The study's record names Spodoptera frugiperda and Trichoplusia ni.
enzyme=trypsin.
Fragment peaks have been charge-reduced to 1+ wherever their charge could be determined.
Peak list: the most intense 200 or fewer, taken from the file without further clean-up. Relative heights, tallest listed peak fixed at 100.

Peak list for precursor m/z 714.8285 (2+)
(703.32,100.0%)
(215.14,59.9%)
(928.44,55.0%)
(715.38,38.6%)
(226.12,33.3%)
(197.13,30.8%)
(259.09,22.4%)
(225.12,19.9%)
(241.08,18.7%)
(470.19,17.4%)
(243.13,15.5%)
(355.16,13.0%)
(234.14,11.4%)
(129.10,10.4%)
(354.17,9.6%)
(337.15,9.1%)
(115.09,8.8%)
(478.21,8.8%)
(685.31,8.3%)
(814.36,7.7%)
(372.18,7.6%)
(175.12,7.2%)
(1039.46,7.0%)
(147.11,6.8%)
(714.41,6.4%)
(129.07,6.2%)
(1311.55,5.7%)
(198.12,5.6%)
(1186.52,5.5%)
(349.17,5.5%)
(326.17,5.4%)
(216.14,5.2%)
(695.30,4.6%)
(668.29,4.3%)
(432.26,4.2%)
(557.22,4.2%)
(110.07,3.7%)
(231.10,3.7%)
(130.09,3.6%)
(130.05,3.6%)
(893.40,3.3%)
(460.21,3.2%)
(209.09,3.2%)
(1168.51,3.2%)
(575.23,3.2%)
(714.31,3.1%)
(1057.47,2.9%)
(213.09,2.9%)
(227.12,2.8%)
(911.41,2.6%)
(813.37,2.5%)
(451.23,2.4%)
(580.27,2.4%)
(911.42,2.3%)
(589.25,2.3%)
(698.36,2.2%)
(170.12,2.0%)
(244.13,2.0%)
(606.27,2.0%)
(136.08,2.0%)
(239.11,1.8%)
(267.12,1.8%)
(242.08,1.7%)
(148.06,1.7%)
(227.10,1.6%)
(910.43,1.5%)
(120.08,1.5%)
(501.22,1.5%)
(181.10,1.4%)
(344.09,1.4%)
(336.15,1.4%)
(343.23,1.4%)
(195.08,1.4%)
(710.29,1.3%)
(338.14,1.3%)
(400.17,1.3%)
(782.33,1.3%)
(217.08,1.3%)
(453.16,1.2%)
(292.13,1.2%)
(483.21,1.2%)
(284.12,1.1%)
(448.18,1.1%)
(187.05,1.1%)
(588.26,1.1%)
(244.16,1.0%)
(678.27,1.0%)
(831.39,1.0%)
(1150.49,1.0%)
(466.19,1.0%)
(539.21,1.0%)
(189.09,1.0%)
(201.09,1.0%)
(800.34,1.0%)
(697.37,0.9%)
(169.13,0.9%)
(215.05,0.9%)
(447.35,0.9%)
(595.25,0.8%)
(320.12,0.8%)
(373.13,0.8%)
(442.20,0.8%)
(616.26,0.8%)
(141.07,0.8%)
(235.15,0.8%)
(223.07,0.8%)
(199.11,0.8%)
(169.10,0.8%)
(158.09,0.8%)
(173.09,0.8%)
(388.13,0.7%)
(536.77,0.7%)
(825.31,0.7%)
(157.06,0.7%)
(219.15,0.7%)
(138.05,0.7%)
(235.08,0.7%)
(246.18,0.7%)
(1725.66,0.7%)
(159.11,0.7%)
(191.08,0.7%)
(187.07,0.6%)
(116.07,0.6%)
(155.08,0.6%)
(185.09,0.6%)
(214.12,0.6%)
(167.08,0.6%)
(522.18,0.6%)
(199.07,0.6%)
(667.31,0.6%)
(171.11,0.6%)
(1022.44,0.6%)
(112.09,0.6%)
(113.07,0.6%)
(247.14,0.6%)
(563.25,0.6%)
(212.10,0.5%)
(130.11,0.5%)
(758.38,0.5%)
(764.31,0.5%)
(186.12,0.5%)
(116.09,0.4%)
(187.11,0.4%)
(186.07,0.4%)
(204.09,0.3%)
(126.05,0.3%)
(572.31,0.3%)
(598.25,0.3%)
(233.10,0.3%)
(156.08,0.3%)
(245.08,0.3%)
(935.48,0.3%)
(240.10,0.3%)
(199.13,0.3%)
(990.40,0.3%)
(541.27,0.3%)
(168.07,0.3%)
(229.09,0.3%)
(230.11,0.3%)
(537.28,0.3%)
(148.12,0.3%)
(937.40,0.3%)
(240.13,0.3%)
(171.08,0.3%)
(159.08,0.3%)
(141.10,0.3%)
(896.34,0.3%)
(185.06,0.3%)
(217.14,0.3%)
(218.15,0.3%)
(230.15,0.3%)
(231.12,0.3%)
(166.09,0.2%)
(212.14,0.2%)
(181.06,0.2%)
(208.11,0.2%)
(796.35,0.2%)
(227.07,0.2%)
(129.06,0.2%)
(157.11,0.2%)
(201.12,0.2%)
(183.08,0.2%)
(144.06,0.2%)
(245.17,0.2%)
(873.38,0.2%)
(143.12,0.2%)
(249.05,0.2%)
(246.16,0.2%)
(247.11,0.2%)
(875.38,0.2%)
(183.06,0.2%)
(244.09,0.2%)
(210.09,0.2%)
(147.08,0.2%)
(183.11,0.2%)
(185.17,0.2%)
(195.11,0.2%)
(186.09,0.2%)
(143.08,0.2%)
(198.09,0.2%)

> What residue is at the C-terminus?
K = lysine.

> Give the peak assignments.
147.11 [y1] | 234.14 [y2] | 349.17 [y3] | 478.21 [y4] | 606.27 [y5] | 703.32 [y6] | 831.39 [y7] | 928.44 [y8] | 1057.47 [y9] | 1186.52 [y10] | 243.13 [b2] | 372.18 [b3] | 501.22 [b4] | 129.10 [y1-H2O] | 130.09 [y1-NH3] | 460.21 [y4-H2O] | 588.26 [y5-H2O] | 589.25 [y5-NH3] | 685.31 [y6-H2O] | 813.37 [y7-H2O] | 814.36 [y7-NH3] | 910.43 [y8-H2O] | 911.41 [y8-NH3] | 1039.46 [y9-H2O] | 1168.51 [y10-H2O] | 225.12 [b2-H2O] | 354.17 [b3-H2O] | 483.21 [b4-H2O] | 215.14 [a2] | 198.12 [internal PQ-CO] | 199.11 [internal EP-CO] | 209.09 [internal EP-H2O] | 217.08 [internal ED-CO] | 226.12 [internal PQ] | 227.07 [internal ED-H2O] | 227.10 [internal EP] | 231.10 [internal EE-CO] | 241.08 [internal EE-H2O] | 245.08 [internal ED] | 259.09 [internal EE] | 337.15 [internal EPQ-H2O] | 355.16 [internal EPQ] | 373.13 [internal QED] | 451.23 [internal PQPQ] | 470.19 [internal PQED] | 557.22 [internal PQEDS] | 580.27 [internal PQPQE] | 695.30 [internal PQPQED] | 130.11 [y1-H2O isotope] | 148.12 [y1 isotope] | 199.13 [internal PQ-CO isotope] | 210.09 [internal EP-H2O isotope] | 216.14 [a2 isotope] | 227.12 [internal PQ isotope] | 235.15 [y2 isotope] | 242.08 [internal EE-H2O isotope] | 244.13 [b2 isotope]

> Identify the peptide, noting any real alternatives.
EIEEPQPQEDSK (firm)

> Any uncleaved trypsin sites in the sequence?
Zero.

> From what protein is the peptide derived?
Muscle-specific protein 300 kDa isoform X1 (LOC118265080, A0A9R0F4L3, Spodoptera frugiperda), residues 8883 to 8894 (other genes whose proteins hold it: 1).

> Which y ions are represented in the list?
y1, y2, y3, y4, y5, y6, y7, y8, y9 and y10.